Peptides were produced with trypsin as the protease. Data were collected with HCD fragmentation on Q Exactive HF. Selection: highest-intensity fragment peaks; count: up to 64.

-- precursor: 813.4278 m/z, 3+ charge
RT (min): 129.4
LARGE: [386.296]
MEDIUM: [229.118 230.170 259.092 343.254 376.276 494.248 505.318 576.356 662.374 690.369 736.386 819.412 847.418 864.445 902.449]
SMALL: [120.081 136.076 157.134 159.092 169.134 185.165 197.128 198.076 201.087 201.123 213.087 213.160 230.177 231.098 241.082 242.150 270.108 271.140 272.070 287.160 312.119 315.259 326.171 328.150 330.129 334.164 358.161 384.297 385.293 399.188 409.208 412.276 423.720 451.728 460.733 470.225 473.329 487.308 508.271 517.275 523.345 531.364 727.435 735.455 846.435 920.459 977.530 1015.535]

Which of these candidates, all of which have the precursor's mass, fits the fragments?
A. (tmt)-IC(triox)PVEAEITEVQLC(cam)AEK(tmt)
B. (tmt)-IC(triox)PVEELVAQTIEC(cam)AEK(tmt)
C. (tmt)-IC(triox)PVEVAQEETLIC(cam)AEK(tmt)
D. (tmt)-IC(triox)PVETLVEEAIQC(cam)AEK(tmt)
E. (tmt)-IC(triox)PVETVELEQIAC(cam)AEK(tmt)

The answer is D. Matched b and y fragment ions: 9 for A, 8 for B, 8 for C, 11 for D and 9 for E.

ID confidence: 90%
Assignments: internal-PV-CO = 169.134; internal-LV-CO = 185.165; internal-PV = 197.128; internal-EA = 201.087; internal-VE-CO = 201.123; internal-ET-H2O = 213.087; internal-LV = 213.160; internal-VE = 229.118; intact tag = 230.170; internal-ET = 231.098; internal-EE-H2O = 241.082; internal-IQ = 242.150; internal-EE = 259.092; internal-EEA-H2O = 312.119; a1 = 315.259; internal-PVE = 326.171; internal-EEA = 330.129; b1 = 343.254; internal-VEE = 358.161; y1 = 376.276; y5-H2O++ = 423.720; y2-H2O = 487.308; b2 = 494.248; y2 = 505.318; y3 = 576.356; a4 = 662.374; b4 = 690.369; y4 = 736.386; b5 = 819.412; y5-H2O = 846.435; y5-NH3 = 847.418; y5 = 864.445; b6-H2O = 902.449; b6 = 920.459; y6 = 977.530; b7-H2O = 1015.535